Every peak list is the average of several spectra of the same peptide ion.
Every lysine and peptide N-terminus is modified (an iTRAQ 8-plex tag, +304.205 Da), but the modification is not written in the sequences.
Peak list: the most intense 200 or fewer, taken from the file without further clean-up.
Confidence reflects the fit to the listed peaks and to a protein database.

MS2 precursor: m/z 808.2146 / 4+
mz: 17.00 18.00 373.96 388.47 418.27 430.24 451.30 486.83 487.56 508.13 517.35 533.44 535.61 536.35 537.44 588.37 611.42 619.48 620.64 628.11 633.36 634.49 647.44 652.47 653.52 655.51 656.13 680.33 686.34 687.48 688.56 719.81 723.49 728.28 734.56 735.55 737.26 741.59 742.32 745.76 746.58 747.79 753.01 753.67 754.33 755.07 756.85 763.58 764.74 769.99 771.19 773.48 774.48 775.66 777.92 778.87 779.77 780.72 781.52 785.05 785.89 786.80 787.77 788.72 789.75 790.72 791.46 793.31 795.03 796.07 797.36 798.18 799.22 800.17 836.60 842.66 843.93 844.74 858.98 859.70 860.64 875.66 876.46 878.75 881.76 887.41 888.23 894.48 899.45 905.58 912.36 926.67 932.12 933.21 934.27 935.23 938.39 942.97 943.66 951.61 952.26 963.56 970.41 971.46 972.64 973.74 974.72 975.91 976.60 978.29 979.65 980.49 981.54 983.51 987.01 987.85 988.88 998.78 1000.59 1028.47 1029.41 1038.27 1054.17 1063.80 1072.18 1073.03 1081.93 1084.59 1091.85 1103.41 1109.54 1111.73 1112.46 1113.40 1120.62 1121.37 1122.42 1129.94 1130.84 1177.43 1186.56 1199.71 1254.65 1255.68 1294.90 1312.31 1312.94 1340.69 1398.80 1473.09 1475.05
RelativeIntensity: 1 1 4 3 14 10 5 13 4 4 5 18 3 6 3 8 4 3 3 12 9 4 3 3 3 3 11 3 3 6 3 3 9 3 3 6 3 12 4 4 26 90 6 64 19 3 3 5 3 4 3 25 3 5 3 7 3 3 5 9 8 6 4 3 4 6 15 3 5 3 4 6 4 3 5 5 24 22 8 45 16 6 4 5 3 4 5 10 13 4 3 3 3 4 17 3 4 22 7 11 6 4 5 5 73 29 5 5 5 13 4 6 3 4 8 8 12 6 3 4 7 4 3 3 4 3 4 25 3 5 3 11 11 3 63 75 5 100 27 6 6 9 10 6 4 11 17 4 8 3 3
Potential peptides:
#1 TLGGILLPSTAQSKPQGGEVVAVGEGR, 0.99
Chemical formula: C127[13C]14H241N39[15N]2O44
Matched intensity: 41%
Protein's organism: Arabidopsis thaliana
Order taken from the database: T1-G4, P8-T10, Q12-S13, P15-G17, G18-V20, G24-R27
Annotated peaks: y(4) (418.27) | y(10)(2+) or b(7)(2+) (486.83) | y(5) (517.35) | y(6) (588.37) | y(13)(2+) (628.11) | b(4) (633.36) | b(4)+i (634.49) | y(7) (687.48) | y(7)+i (688.56) | b(5) (746.58) | y(20)(3+) (753.67) | y(21)(3+) (791.46) | y(14)(2+) (843.93) | b(6) (859.70) | b(6)+i (860.64) | y(16)(2+) (951.61) | y(10) (972.64) | y(10)+i (973.74) | y(17)-18(2+) (978.29) | y(17)(2+) (987.01) | b(14)(2+) (988.88) | b(17)-18(2+) or y(20)-18(2+) (1120.62) | b(17)(2+) or y(20)(2+) (1129.94) | y(13) (1254.65) | y(13)+i (1255.68) | b(21)-18(2+) (1312.94)

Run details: Taxonomy: Arabidopsis thaliana. Fragmented using CID. Fragment masses are of low resolution, good to about 0.5 m/z.